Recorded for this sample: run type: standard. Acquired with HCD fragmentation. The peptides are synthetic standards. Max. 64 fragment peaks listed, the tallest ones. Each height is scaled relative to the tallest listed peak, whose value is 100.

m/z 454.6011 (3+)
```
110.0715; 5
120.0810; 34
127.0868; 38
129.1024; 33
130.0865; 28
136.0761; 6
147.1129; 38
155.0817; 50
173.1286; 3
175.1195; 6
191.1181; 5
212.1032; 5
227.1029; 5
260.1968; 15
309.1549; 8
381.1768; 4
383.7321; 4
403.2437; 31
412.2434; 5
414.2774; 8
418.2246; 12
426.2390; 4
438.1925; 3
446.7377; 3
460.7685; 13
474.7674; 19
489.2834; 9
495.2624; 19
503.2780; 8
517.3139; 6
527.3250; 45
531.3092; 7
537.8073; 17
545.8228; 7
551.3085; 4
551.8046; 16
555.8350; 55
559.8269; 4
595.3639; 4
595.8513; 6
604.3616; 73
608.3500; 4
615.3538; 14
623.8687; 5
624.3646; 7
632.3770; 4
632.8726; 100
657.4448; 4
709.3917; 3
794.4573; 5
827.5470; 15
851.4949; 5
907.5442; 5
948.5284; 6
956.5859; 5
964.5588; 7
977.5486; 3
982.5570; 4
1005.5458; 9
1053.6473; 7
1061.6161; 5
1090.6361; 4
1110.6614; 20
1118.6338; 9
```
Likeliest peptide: PGPGPEGLRQLLK (very high)
PTMs: none
Bonds covered: 10 of 12
Neutral mass: 1360.781 Da
Residues the ladder does not order: G7-L8, R9-Q10
Ions assigned: y12^2 at 632.8726; y11^2 at 604.3616; y10^2 at 555.8350; b2 at 155.0817; y9^2 at 527.3250; y1 at 147.1129; a2 at 127.0868; y1-18 at 129.1024; y11^3 at 403.2437; y1-17 at 130.0865; y10 at 1110.6614; b10^2 at 495.2624; b11^2 at 551.8046; y7 at 827.5470; y2 at 260.1968; b4 at 309.1549; y7^2 at 414.2774; y9 at 1053.6473; y12-17^2 at 624.3646; y11-17^2 at 595.8513; y8 at 956.5859; y12-18^2 at 623.8687; int(GPG) at 212.1032; int(PE) at 227.1029; b12^2 at 608.3500; int(PGPE) at 381.1768; y5 at 657.4448